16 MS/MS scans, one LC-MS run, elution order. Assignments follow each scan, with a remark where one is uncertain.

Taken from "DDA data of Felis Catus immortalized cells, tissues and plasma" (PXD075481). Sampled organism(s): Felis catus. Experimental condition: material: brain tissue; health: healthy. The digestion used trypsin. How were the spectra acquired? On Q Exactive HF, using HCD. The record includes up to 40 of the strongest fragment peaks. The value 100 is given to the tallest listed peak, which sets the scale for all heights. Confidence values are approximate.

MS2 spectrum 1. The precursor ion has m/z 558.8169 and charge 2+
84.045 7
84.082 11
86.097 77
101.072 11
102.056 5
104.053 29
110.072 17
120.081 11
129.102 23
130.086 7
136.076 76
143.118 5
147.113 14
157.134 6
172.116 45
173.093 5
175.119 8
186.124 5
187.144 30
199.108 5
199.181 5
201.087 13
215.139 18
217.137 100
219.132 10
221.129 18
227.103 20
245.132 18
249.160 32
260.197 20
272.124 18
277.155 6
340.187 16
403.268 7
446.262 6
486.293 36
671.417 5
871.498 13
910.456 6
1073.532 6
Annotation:
mz,ion
147.113,y1 +K
260.197,y2 +I
446.262,y4 +GE
186.124,b2 +KG
129.102,y1-H2O
130.086,y1-NH3
84.045,immonium E-H2O
84.082,immonium K-NH3
86.097,immonium L/I
102.056,immonium E
Best hit: KGAEREGEIK - likely or TLVDISNNLK - long shot
Different peptides fit this precursor.
Measured neutral mass: 1115.619 Da

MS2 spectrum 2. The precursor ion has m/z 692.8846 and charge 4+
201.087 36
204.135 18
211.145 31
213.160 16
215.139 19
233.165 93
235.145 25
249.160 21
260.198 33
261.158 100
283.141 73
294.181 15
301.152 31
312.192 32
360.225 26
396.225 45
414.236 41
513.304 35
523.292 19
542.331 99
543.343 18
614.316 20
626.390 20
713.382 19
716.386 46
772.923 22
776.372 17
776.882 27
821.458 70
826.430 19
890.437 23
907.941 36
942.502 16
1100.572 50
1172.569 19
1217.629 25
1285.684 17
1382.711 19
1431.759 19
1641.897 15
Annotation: nothing assigned
Best hit: no peptide assigned
Measured neutral mass: 2767.509 Da

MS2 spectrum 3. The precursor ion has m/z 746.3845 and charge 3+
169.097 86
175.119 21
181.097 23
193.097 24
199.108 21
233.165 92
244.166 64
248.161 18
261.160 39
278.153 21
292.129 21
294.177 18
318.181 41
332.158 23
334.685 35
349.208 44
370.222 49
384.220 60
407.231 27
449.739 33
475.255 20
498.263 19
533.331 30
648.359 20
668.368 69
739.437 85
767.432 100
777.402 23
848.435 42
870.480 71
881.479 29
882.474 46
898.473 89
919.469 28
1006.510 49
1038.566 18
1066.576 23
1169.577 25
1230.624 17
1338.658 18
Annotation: nothing assigned
Best hit: no peptide assigned
Measured neutral mass: 2236.132 Da

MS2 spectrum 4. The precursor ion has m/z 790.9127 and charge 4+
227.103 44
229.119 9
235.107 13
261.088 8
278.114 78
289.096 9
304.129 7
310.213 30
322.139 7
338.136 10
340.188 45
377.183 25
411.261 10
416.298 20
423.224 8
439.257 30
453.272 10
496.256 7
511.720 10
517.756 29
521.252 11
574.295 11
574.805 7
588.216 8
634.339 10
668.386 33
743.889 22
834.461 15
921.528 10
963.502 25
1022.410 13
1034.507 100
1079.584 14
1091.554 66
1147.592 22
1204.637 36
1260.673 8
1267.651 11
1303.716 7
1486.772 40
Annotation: nothing assigned
Best hit: unknown
Measured neutral mass: 3159.622 Da
Some peaks fit a peptide that may have been co-isolated: YNVLGAETVISQMR, 2+, precursor 790.90. Ions: b2 278.114, b3 377.183, y4 521.252, y10 1091.554, b11 1147.592, y11 1204.637

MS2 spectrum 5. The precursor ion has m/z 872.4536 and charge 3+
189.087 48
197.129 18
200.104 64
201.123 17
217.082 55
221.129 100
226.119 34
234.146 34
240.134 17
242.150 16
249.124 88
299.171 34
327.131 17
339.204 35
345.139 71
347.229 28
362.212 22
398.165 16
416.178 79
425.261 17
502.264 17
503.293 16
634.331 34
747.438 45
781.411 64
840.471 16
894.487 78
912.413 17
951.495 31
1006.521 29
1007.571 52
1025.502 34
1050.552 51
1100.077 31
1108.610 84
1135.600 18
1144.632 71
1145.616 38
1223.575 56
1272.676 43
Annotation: nothing assigned
Best hit: no peptide assigned
Measured neutral mass: 2614.339 Da

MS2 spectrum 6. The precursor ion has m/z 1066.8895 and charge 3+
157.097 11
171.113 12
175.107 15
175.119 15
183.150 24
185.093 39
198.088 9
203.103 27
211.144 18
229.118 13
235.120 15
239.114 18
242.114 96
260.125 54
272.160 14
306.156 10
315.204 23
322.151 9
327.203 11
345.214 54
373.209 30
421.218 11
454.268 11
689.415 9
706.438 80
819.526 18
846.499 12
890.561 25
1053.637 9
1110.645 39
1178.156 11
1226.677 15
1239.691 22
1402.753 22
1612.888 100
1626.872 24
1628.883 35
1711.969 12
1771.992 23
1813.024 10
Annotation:
mz,ion
315.204,y3 +PAK
1771.992,y18
1178.156,y23(2+)
1226.677,y24(2+) +P
198.088,b3-H2O
Best hit: SAGGSSTAGAPPPELFPGPGERPLVGFGPPVPAK - toss-up
Measured neutral mass: 3197.647 Da
Further peaks fit a co-eluting peptide: TTGIVM(ox)DSGDGVTHTVPIYEGYALPHAILR, 3+, precursor 1067.20. Ions: y1 175.119, b2 203.103, b3 260.125, b4 373.209, y6 706.438, y8 890.561, y10 1110.645, y11 1239.691, y12 1402.753, y14 1612.888

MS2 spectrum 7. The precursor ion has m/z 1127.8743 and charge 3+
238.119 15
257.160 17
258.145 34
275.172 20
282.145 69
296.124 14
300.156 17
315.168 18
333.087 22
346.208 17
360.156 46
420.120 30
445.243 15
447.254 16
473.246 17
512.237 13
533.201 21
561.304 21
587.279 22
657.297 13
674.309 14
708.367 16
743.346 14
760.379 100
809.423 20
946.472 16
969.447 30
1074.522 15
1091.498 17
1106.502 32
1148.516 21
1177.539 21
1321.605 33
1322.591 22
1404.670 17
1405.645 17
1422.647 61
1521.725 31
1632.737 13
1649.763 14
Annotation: nothing assigned
Best hit: unidentified
Measured neutral mass: 3380.601 Da

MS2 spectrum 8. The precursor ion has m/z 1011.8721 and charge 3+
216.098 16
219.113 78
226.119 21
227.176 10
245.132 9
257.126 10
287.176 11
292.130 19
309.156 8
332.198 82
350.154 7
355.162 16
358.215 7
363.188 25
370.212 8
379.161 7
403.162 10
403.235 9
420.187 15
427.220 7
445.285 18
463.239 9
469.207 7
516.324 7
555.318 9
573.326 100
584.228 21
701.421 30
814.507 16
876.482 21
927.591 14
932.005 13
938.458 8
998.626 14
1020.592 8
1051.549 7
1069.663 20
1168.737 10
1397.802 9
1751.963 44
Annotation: nothing assigned
Best hit: no confident match
Measured neutral mass: 3032.594 Da

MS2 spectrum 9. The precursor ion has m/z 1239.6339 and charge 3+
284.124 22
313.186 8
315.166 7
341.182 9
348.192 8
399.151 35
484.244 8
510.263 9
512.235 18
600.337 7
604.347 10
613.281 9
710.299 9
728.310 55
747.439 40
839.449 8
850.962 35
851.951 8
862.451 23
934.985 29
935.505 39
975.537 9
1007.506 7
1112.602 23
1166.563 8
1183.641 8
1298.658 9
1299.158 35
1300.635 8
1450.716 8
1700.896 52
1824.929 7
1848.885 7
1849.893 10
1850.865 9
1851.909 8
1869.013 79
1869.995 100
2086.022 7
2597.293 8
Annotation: nothing assigned
Best hit: unidentified
Measured neutral mass: 3715.880 Da

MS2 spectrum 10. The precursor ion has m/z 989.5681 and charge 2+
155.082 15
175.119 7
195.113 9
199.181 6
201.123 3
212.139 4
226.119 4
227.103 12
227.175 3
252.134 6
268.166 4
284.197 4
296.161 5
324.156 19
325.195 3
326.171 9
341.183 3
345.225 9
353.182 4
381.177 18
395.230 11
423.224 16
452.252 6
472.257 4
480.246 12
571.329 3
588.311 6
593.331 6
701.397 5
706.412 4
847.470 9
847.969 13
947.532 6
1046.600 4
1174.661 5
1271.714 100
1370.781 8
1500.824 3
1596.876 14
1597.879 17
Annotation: nothing assigned
Best hit: no peptide assigned
Measured neutral mass: 1977.122 Da
Some peaks fit a peptide that may have been co-isolated: LLGPPEVPGAVFVLGGEGLR, 2+, precursor 989.06. Ions: y1 175.119, b2 227.175, b3 284.197, y3 345.225, y6 588.311, y7 701.397, b7 706.412, y9 947.532, y10 1046.600, y12 1174.661, y13 1271.714, y14 1370.781, y16 1596.876

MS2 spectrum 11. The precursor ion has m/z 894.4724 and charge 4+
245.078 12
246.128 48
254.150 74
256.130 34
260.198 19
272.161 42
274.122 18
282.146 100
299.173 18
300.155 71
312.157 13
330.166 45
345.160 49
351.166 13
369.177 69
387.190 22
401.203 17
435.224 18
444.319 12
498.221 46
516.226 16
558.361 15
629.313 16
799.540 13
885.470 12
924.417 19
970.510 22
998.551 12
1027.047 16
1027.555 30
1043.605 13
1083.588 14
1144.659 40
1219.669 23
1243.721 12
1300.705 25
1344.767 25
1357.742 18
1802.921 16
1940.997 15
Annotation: nothing assigned
Best hit: none found
Measured neutral mass: 3573.860 Da

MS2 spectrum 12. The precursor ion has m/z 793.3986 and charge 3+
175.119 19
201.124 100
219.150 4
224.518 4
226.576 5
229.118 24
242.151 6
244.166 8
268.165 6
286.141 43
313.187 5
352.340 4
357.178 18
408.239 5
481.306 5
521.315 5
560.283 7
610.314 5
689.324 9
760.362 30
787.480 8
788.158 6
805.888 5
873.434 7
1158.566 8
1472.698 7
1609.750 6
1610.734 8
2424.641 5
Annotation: nothing assigned
Best hit: no confident match
Measured neutral mass: 2377.174 Da

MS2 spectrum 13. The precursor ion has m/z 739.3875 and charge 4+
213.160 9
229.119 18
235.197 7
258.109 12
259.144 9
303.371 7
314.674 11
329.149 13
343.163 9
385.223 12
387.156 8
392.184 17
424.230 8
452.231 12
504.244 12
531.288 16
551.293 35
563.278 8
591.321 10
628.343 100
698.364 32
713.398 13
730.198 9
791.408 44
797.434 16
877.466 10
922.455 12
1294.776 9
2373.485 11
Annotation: nothing assigned
Best hit: unassigned
Measured neutral mass: 2953.521 Da

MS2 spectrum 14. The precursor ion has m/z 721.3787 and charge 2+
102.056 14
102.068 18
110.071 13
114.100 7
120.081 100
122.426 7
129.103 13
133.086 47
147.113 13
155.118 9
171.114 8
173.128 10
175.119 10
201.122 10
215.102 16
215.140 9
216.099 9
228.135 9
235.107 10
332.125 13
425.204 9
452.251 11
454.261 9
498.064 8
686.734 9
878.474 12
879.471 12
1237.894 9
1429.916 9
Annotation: nothing assigned
Best hit: none found
Measured neutral mass: 1440.743 Da

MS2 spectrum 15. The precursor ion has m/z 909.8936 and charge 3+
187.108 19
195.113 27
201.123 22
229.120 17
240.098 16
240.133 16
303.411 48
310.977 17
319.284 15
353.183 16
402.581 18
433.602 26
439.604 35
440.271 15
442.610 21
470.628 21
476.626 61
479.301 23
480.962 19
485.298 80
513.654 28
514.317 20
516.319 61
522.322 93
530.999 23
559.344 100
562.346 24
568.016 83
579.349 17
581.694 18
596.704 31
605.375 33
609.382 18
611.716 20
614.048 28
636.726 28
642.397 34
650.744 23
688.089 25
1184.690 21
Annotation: nothing assigned
Best hit: unassigned
Measured neutral mass: 2726.659 Da

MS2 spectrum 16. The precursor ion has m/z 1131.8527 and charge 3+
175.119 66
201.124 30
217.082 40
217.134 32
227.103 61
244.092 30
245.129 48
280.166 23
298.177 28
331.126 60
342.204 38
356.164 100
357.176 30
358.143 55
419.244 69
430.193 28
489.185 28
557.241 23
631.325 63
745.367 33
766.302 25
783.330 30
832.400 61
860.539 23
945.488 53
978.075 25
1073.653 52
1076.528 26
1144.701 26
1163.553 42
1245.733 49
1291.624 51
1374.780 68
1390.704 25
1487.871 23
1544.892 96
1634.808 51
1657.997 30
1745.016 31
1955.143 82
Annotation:
mz,ion
175.119,y1 +R
419.244,y3 +LM
631.325,y5 +PD
745.367,y6 +N
832.400,y7 +S
945.488,y8 +L
1076.528,y9 +M
1163.553,y10 +S
1291.624,y11 +Q
1634.808,y14 +PFV
356.164,b3 +(pyro)-QLM
557.241,b5 +SN
783.330,b7 +PE
766.302,b7-NH3
201.124,internal LS
217.134,internal PF-CO
227.103,internal PE
244.092,internal EN
245.129,internal PF
358.143,internal PEM
489.185,internal PEMM
Best hit: (pyro)-QLMSNPEMMVQIMENPFVQSMLSNPDLMR - near certain
PTMs: cyclisation to pyroglutamate on the N-terminus | Taxon: Felis catus | Measured neutral mass: 3392.536 Da
Further peaks fit a co-eluting peptide: SENVQDLLLLDVTPLSLGIETAGGVMTVLIKR, 3+, precursor 1132.30. Ions: b2 217.082, b3 331.126, b4 430.193, y7 860.539, y10 1073.653, y12 1245.733, y13 1374.780, y14 1487.871, y15 1544.892, y19 1955.143